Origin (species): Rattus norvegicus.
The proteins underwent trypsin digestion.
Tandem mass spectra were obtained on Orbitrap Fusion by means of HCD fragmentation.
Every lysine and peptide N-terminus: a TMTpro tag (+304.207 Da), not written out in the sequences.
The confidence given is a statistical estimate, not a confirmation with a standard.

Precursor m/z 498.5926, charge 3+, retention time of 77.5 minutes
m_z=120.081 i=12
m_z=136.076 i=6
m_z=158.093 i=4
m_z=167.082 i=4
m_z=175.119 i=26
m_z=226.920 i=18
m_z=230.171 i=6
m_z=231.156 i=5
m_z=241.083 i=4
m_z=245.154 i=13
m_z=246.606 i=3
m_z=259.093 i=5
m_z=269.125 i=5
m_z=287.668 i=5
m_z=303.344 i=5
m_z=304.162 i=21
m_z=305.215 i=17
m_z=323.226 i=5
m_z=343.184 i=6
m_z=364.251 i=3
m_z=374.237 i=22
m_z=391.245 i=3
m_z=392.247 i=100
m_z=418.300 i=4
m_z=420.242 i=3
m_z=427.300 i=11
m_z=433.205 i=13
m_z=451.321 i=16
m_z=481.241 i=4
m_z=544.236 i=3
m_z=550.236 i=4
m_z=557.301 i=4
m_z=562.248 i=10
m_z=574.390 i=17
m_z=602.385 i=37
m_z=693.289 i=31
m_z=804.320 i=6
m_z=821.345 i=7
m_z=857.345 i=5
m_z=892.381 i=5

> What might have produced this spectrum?
SPLAQMEEER, 0.99

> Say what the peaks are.
392.247: b1, 602.385: b3, 693.289: y5, 175.119: y1, 304.162: y2, 574.390: a3, 305.215: whole tag, 433.205: y3, 562.248: y4, 821.345: y6, 804.320: y6-NH3, 892.381: y7, 259.093: int. EE, 158.093: y1-NH3, 241.083: int. EE-H2O, 544.236: y4-H2O, 364.251: a1

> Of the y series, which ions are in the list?
y1, y2, y3, y4, y5, y6 and y7.

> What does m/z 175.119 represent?
You are looking at y1 at m/z 175.119, which corresponds to the last residue (R), charge 1+.

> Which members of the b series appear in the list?
b1 and b3.

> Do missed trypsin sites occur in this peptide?
None present.